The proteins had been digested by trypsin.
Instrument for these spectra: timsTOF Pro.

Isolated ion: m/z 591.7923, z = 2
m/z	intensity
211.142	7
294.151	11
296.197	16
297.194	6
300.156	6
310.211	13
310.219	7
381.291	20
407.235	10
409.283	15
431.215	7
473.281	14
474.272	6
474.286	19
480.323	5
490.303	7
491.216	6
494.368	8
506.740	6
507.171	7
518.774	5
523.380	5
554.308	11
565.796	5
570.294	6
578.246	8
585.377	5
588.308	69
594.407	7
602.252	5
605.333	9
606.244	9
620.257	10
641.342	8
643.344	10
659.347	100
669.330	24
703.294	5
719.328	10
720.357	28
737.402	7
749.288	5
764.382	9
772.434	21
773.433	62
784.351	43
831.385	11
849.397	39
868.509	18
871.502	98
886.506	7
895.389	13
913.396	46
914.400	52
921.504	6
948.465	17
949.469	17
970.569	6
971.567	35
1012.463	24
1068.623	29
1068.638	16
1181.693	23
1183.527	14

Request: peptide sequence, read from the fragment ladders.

The precursor has m/z 591.7923 and charge 2+, which gives a neutral mass of 1181.570 Da.

y series (read from the C-terminus; start 19.018, water plus a proton):
y2 294.151: +275.133 = maybe F + Q, or K + M(+15.99); order not shown
y3 407.235: +113.084 = L/I
y4 554.308: +147.073 = F
y5 669.330: +115.022 = D
y6 784.351: +115.021 = D
y7 913.396: +129.045 = E
y8 1012.463: +99.067 = V
Beyond the last y ion, up to the whole peptide (MH+): 170.11 = maybe A + V, or G + L/I; order not shown

The steps fix <170.11>VEDDFL<275.133>, where a mass stands for residues that they leave open. L is written for L/I.

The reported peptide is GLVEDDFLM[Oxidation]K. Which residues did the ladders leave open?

170.11 = GL (calculated 170.106)
275.133 = M[Oxidation]K (calculated 275.130)
Whole peptide: calculated 1181.564 Da, measured 1181.570.

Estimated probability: 99%
Labelled peaks:
294.151 y2+
407.235 y3+
554.308 y4+
669.330 y5+
784.351 y6+
913.396 y7+
1012.463 y8+
506.740 y8++
490.303 y4-CH4SO+
605.333 y5-CH4SO+
720.357 y6-CH4SO+
895.389 y7-H2O+
948.465 y8-CH4SO+
914.400 y7+ 13C
949.469 y8-CH4SO+ 13C